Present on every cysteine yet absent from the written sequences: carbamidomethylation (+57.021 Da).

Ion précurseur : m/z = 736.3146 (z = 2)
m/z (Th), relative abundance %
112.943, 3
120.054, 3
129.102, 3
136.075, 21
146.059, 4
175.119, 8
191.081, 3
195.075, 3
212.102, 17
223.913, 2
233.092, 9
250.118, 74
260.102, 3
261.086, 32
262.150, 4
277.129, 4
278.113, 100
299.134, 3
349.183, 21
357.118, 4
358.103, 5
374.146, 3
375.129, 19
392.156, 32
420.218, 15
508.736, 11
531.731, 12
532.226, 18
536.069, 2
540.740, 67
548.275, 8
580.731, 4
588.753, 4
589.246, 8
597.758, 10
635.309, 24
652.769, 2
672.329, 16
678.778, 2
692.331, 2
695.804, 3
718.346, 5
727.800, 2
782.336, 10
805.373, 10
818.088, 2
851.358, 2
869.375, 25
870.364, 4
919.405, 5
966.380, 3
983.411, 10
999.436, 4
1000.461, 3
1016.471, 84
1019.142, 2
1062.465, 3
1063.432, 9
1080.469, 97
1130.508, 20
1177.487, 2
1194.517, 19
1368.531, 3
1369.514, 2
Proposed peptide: NYNPNSM[Oxidation]SQASSR (confidence 0.99)
Mods: oxidation on M7; Formula: C57H90N20O24S; Mass error: -0.8 ppm; Bonds covered: 11 of 12; From protein: Myosin IB heavy chain (myoB, P34092); Species: Dictyostelium discoideum; Stretches of unproven order: N1-Y2
What each peak is:
m/z 136.08: immonium Y
m/z 175.12: y1
m/z 212.10: internal-NP
m/z 250.12: a2
m/z 260.10: b2-18
m/z 261.09: b2-17
m/z 262.15: y2
m/z 278.11: b2
m/z 299.13: internal-PNS
m/z 349.18: y3
m/z 374.15: b3-18
m/z 375.13: b3-17
m/z 392.16: b3
m/z 420.22: y4
m/z 508.74: y10-64^2
m/z 531.73: y10-18^2
m/z 532.23: y10-17^2
m/z 540.74: y10^2
m/z 548.28: y5
m/z 588.75: y11-18^2
m/z 589.25: y11-17^2
m/z 597.76: y11^2
m/z 635.31: y6
m/z 718.35: y7-64
m/z 727.80: parent-17^2
m/z 782.34: y7
m/z 805.37: y8-64
m/z 851.36: y8-18
m/z 869.38: y8
m/z 966.38: y9-17
m/z 983.41: y9
m/z 1016.47: y10-64
m/z 1062.47: y10-18
m/z 1063.43: y10-17
m/z 1080.47: y10
m/z 1130.51: y11-64
m/z 1177.49: y11-17
m/z 1194.52: y11

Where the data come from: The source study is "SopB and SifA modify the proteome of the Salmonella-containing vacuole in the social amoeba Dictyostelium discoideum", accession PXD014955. Organisms in this study: Dictyostelium discoideum and Salmonella enterica subsp. enterica serovar Typhimurium str. 14028S. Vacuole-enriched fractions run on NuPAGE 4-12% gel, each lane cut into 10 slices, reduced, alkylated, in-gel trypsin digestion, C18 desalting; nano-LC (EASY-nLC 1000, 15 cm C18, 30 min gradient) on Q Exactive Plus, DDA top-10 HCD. Sample conditions: fraction: gel slice 3. The protein sample was treated with trypsin for digestion. Precursor fragmentation: HCD.